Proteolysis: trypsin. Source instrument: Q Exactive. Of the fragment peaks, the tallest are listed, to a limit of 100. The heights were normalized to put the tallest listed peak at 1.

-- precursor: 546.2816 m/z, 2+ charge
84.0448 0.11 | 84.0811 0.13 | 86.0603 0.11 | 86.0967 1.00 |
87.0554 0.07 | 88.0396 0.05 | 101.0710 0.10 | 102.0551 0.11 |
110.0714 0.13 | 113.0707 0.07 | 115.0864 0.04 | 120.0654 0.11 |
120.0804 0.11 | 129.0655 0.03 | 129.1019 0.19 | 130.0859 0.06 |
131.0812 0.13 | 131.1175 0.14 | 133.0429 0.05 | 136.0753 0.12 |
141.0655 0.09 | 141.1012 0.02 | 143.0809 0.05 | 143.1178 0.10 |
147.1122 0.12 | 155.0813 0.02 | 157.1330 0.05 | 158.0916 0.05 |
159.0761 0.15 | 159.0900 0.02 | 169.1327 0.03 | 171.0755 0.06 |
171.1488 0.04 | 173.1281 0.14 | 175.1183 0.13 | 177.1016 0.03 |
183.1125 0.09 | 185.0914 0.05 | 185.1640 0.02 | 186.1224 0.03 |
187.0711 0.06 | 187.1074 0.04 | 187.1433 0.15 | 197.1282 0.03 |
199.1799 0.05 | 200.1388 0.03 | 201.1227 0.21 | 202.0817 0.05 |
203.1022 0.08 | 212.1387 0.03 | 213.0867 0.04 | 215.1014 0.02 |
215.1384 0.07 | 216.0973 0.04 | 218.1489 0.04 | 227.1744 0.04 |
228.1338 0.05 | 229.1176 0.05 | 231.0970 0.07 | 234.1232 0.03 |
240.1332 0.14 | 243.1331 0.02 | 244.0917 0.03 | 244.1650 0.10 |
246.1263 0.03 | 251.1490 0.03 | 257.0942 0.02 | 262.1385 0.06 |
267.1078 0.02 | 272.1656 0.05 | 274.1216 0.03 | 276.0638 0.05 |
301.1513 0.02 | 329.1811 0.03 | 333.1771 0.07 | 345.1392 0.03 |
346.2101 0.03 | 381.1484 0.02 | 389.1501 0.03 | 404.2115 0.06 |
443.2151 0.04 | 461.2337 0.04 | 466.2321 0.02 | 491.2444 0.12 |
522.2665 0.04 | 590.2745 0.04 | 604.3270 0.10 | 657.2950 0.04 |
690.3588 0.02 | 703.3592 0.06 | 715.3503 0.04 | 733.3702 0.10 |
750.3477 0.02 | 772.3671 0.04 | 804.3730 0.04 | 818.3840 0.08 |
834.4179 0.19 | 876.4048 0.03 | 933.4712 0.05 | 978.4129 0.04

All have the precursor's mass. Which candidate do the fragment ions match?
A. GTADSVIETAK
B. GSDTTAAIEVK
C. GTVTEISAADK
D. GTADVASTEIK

Pick C, GTVTEISAADK. Totals of matched b and y ions: 5 for A, 1 for B, 10 for C and 4 for D.

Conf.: confident
Annotated peaks: 86.10 imm(L/I), 834.42 y(8), 129.10 y(1)-H2O, 159.08 b(2), 240.13 b(3)-H2O, 84.08 imm(K-NH3), 131.08 a(2), 147.11 y(1), 491.24 y(5), 84.04 imm(E-H2O), 102.06 imm(E), 604.33 y(6), 733.37 y(7), 141.07 b(2)-H2O, 333.18 y(3), 130.09 y(1)-NH3, 262.14 y(2), 404.21 y(4), 88.04 imm(D), 246.13 y(5)^2, 345.14 internal SAAD